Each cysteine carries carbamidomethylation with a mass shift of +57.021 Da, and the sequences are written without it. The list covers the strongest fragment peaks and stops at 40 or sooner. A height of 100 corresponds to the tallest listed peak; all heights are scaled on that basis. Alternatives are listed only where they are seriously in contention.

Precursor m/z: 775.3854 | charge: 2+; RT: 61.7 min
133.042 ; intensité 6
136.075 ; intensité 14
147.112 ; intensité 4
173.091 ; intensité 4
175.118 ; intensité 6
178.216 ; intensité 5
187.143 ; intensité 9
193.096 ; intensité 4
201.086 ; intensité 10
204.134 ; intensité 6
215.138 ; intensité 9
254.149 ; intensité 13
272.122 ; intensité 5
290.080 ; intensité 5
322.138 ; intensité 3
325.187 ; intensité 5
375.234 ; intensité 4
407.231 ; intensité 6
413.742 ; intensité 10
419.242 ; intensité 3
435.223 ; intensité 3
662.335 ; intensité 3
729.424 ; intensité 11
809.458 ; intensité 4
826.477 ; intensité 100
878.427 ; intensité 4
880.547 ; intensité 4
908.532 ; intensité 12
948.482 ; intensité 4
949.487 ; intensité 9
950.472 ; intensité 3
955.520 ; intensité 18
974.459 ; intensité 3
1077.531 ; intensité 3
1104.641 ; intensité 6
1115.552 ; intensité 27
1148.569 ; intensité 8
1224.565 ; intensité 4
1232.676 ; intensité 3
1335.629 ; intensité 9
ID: LTGYCEPPTGVSLR
Confidence in the match: very strong, 99%
Lower-ranked matches: none close
Bonds covered: 7 of 13
Source protein: Cytochrome c1, heme protein, mitochondrial (CYC1, P08574)
Location: 215-228
Measured neutral mass: 1548.756 Da
What each peak is:
133.042 ; intensité 6 <imm C(cam)>
136.075 ; intensité 14 <imm Y>
147.112 ; intensité 4 <unassigned>
173.091 ; intensité 4 <unassigned>
175.118 ; intensité 6 <y1>
178.216 ; intensité 5 <unassigned>
187.143 ; intensité 9 <a2>
193.096 ; intensité 4 <unassigned>
201.086 ; intensité 10 <unassigned>
204.134 ; intensité 6 <unassigned>
215.138 ; intensité 9 <b2>
254.149 ; intensité 13 <b3-H2O>
272.122 ; intensité 5 <unassigned>
290.080 ; intensité 5 <int. CE>
322.138 ; intensité 3 <int. TGY>
325.187 ; intensité 5 <unassigned>
375.234 ; intensité 4 <y3>
407.231 ; intensité 6 <a4>
413.742 ; intensité 10 <y8^2>
419.242 ; intensité 3 <unassigned>
435.223 ; intensité 3 <b4>
662.335 ; intensité 3 <unassigned>
729.424 ; intensité 11 <y7>
809.458 ; intensité 4 <y8-NH3>
826.477 ; intensité 100 <y8>
878.427 ; intensité 4 <unassigned>
880.547 ; intensité 4 <unassigned>
908.532 ; intensité 12 <unassigned>
948.482 ; intensité 4 <unassigned>
949.487 ; intensité 9 <unassigned>
950.472 ; intensité 3 <unassigned>
955.520 ; intensité 18 <y9>
974.459 ; intensité 3 <unassigned>
1077.531 ; intensité 3 <unassigned>
1104.641 ; intensité 6 <unassigned>
1115.552 ; intensité 27 <y10>
1148.569 ; intensité 8 <unassigned>
1224.565 ; intensité 4 <unassigned>
1232.676 ; intensité 3 <unassigned>
1335.629 ; intensité 9 <y12>

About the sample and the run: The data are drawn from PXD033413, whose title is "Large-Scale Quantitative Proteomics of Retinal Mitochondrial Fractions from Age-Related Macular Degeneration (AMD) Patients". The sample under study is from Homo sapiens. Recorded for this sample: material: retinal pigment epithelium, organelle-enriched fraction; clinical group: early AMD (Minnesota Grading System stage 2). Protease for the digest: trypsin. Mass spectrometer used: Orbitrap Fusion Lumos.